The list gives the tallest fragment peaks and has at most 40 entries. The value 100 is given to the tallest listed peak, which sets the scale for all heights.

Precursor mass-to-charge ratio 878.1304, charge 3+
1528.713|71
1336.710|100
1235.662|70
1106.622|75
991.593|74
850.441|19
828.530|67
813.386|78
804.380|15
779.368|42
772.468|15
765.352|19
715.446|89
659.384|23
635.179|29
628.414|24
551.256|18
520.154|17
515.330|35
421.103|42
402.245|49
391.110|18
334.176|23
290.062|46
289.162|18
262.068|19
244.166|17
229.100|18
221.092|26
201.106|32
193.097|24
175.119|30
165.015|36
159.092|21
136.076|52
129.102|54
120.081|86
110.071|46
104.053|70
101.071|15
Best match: GYIFIDEAHITEALTWLAQK(+57.02)QK
Certainty: outside chance, 35%
Could also be: other - favoured, 65%
Neutral mass: 2631.369 Da
Labelled peaks: immonium Q (101.071) | immonium H (110.071) | immonium F (120.081) | y1-18 (129.102) | immonium Y (136.076) | immonium W (159.092) | a2 (193.097) | b2 (221.092) | b3 (334.176) | y5 (659.384) | y6 (772.468)

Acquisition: The study covers Homo sapiens and Mycobacterium tuberculosis H37Rv. Sample details: material: exhaled breath condensate; extract: total protein, trypsin digest. The digesting enzyme was trypsin. MS used: Q Exactive HF-X.